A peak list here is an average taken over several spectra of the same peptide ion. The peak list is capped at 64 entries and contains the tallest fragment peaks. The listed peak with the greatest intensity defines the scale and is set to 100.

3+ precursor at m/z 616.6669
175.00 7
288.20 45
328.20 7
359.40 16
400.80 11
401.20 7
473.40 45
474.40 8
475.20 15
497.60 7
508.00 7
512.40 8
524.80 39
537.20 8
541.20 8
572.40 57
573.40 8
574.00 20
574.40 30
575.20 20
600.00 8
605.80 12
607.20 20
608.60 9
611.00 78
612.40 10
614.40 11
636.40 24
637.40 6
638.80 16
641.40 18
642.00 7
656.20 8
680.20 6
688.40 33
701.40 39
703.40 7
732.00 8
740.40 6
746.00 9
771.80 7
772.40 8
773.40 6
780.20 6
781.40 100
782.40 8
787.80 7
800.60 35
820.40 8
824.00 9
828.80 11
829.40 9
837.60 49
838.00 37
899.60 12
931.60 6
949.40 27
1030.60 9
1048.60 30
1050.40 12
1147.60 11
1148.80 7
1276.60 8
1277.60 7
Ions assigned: 611.00 = parent-H2O+++, 572.40 = y5, 837.60 = b16++, 288.20 = y2, 473.40 = y4, 701.40 = y6, 524.80 = b10++, 800.60 = y7, 688.40 = b13++, 1048.60 = b10, 574.40 = b11++, 949.40 = b9, 636.40 = b6, 607.20 = y11++, 638.80 = b12++, 359.40 = y3, 475.20 = b9++, 899.60 = y8, 1147.60 = b11, 400.80 = y7++, 1030.60 = b10-H2O, 656.20 = y12++, 1276.60 = b12, 573.40 = y5 isotope, 537.20 = b5, 474.40 = y4 isotope, 175.00 = y1, 1277.60 = b12 isotope, 637.40 = b6 isotope, 931.60 = b9-H2O
Peptide call: YSNTAVEALVVEVNAIR
Certainty: 0.99
Other contenders: none
Mods: none | Matched intensity: 62% | Backbone bonds with an ion: 10 of 16 | Residues the ladder does not order: Y1-A5, E7-L9

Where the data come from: Sample species: Danio rerio. These are CID spectra. MS2 resolution: low (0.5 m/z tolerance).